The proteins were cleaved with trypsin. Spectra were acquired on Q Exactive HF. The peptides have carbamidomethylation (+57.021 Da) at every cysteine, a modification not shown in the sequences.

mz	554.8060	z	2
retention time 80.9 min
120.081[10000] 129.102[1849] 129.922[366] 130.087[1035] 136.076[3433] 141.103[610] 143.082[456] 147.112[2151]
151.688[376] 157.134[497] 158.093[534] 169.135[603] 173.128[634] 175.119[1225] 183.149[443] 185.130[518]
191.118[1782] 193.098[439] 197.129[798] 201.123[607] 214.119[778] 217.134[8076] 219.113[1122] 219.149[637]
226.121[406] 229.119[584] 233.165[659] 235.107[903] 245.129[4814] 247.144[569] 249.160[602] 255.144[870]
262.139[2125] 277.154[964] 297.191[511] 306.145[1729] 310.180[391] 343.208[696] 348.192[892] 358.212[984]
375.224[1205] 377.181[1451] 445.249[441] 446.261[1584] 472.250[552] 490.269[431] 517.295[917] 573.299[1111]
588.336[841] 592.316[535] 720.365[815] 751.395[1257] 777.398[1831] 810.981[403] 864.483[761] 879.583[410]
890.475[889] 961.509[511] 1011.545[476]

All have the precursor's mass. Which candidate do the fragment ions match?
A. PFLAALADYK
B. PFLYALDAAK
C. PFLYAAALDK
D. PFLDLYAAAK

C, peptide PFLYAAALDK. A count of matched b and y ions gives 7 for A, 9 for B, 12 for C and 6 for D.

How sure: 99%
Marked peaks:
120.081 immonium F
129.102 y_1-H2O
130.087 y_1-NH3
136.076 immonium Y
143.082 int AA
147.112 y_1
157.134 int AL-CO
185.130 int AL
201.123 int LD-CO
214.119 int AAA
217.134 a_2
229.119 int LD
235.107 int YA
245.129 b_2
249.160 int LY-CO
262.139 y_2
277.154 int LY
306.145 int YAA
348.192 int LYA
358.212 b_3
375.224 y_3
377.181 int YAAA
446.261 y_4
517.295 y_5
588.336 y_6
592.316 b_5
751.395 y_7
864.483 y_8
1011.545 y_9